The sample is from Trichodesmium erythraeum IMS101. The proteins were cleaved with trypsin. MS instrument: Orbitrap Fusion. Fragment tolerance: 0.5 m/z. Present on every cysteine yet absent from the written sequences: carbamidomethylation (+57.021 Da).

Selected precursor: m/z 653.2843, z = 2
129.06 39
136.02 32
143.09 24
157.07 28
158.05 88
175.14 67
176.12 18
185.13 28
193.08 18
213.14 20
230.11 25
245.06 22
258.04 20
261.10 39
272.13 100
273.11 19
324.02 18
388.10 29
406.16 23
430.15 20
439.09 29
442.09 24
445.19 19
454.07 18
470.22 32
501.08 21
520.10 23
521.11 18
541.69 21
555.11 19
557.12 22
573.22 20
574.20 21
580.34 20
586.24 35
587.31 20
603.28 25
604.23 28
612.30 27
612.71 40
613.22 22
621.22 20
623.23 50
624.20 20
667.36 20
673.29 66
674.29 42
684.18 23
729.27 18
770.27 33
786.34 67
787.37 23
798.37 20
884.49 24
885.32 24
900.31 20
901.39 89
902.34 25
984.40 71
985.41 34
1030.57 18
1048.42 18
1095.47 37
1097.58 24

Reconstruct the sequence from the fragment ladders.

The precursor's neutral mass is 1304.554 Da, given m/z 653.2843 and charge 2+.

The y-ion series, read from the C-terminus, with a start of 19.018 (water plus a proton):
y1 175.14: +156.12 = R
y(n) 586.24: +411.10 = a gap, not read here
y(n) 673.29: +87.05 = S
y(n) 786.34: +113.05 = L/I
y(n) 901.39: +115.05 = D
y(n) 1048.42: +147.03 = a mass that would fit F, or M(+15.99)
Spacing between the final y ion and MH+: 257.14 = a gap that could be A + W, or C(+57.02) + P, or E + K/Q, or R + T

b series, read from the N-terminus, starting from a proton (1.007):
b2 258.04: +257.03 = a gap that could be A + W, or C(+57.02) + P, or E + K/Q, or R + T
b4 520.10: +262.06 = a gap that could be D + F, or D + M(+15.99), or M + M, or V + Y
b(n) 984.40: +464.30 = a gap, not read here
What remains between the final b ion and the whole peptide (MH+, less water)? 303.15 = a gap that could be F + R, or M(+15.99) + R

b 984.40 plus y 586.24 differs from the neutral mass plus two protons by 264.07 = a gap that could be T + Y
b 984.40 plus y 175.14 differs from the neutral mass plus two protons by 147.03 = F

These steps get as far as [257.03 Da][147.03 Da]DLS[264.07 Da]FR, leaving the gaps open. L = Leu or Ile.

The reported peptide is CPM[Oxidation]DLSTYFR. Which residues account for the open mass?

C[Carbamidomethyl]P weighs 257.083, for the gap of 257.03.
M[Oxidation] weighs 147.035, for the gap of 147.03.
TY weighs 264.111, for the gap of 264.07.
Calculated mass 1304.553 Da; observed 1304.554 Da.

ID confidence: 0.99
Marked peaks: immonium Y (136.02); y1-H2O (157.07); y1-NH3 (158.05); y1 (175.14); a2 (230.11); b2 (258.04); b4 (520.10); y9^2 (573.22); y4 (586.24); y5 (673.29); y6 (786.34); y6 iso1 (787.37); y7 (901.39); y7 iso1 (902.34); b8 (984.40); b8 iso1 (985.41); y8 (1048.42)